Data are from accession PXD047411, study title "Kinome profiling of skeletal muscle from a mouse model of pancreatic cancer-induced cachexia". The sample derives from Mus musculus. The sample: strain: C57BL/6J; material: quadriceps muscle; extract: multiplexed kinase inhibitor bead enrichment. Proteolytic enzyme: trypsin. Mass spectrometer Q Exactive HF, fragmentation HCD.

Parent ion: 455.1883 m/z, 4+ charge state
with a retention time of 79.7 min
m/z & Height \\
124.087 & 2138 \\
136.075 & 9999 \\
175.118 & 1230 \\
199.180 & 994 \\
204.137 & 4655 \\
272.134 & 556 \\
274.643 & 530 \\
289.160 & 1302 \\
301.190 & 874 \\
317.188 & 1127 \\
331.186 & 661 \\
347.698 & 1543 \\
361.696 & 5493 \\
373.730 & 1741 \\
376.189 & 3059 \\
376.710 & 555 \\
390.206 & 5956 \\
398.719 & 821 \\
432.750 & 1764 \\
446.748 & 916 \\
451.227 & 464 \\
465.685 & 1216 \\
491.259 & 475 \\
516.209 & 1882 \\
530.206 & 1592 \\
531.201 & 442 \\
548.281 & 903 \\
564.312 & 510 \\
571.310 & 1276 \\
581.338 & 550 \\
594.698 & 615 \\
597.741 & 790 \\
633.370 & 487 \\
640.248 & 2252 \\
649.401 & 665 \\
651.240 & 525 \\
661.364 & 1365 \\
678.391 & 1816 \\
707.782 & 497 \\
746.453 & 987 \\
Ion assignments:
m/z 175.12: y1 +R
m/z 289.16: y2 +N
m/z 376.19: y3 +S
m/z 272.13: y2-NH3
m/z 199.18: a2
m/z 136.08: Y immonium
Ranking:
- LISWYDNEYGYSNR plus a calcium ion in place of two protons (+37.947 Da), site not determined	0.25
Precursor neutral mass: 1816.724 Da